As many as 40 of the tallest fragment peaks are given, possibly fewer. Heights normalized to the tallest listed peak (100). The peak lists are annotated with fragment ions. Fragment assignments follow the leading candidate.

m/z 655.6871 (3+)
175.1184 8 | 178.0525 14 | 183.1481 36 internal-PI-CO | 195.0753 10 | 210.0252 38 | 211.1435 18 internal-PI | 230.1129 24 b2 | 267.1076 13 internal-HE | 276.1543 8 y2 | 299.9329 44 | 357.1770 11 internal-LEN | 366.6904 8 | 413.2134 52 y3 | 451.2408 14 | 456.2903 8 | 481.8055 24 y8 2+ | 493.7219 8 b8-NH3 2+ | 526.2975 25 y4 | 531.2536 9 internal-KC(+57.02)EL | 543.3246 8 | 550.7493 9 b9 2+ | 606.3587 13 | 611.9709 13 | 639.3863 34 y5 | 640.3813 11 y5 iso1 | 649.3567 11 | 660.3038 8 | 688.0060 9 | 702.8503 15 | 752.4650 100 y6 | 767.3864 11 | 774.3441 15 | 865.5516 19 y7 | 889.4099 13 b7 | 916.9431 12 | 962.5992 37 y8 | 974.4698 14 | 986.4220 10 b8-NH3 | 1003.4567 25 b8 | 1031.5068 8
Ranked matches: {"TQKC(+57.02)ELENPIILIHEK": "99%"}
Calculated mass: 1964.0401 Da; Bond coverage: 9 of 15; Precursor neutral mass: 1964.039 Da

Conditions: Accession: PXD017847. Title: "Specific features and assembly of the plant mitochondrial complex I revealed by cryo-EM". The biological material was derived from Brassica oleracea var. botrytis. Structural study of plant mitochondrial complex I from cauliflower by cryo-electron microscopy, including the carbonic anhydrase domain and an assembly intermediate bound to GLDH. Shotgun proteomics of the purified complex I fraction was used to confirm its protein composition; a single run was deposited. Spectra from Q Exactive.